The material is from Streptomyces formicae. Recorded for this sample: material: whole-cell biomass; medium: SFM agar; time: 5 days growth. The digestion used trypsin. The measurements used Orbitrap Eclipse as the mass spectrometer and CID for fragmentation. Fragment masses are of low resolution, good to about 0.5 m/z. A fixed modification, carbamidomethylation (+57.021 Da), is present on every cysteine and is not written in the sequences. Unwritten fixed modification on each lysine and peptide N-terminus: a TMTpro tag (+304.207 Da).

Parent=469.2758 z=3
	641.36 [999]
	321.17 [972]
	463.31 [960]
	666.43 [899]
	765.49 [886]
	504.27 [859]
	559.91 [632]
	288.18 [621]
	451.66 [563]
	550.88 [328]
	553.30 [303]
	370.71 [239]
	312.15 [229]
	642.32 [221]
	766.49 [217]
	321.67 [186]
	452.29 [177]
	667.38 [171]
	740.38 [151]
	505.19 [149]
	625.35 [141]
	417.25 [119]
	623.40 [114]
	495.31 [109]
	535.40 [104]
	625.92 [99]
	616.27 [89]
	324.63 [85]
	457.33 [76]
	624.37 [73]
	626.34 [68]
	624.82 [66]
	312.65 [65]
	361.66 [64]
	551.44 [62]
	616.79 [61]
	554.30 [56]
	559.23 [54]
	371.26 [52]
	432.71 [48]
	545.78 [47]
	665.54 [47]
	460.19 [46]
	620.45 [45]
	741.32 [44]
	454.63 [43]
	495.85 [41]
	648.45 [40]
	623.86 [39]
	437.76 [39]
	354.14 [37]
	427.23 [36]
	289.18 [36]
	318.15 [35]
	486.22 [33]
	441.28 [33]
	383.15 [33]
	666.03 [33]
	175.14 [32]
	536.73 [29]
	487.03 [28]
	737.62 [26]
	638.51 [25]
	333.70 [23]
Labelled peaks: y1+ +R 175.14, y2+ +L 288.18, y3+ +E 417.25, y4+ +S 504.27, y5+ +H 641.36, y5++ 321.17, y6+ +V 740.38, y6++ 370.71, y7++ +L 427.23, b1+ +F 452.29, b2+ +T 553.30, b3+ +L 666.43, b4+ +V 765.49, b5++ +H 451.66, b6++ +S 495.31, b7++ +E 559.91, b8++ +L 616.27, y5-H2O++ 312.15, b2-H2O+ 535.40, b3-H2O+ 648.45, b7-H2O++ 550.88, a3+ 638.51, parent-H2O+++ 463.31, y4+ iso1 505.19, b2+ iso1 554.30, y5+ iso1 642.32, b3+ iso1 667.38, y6+ iso1 741.32, b4+ iso1 766.49
Matches:
#1 FTLVHSELR, probability 99%
PTMs: only the fixed ones
Elemental formula: C58[13C]7H105N15[15N]2O17
Precursor error: +0.4 ppm
Intensity explained: 84%
Stretches of unproven order: none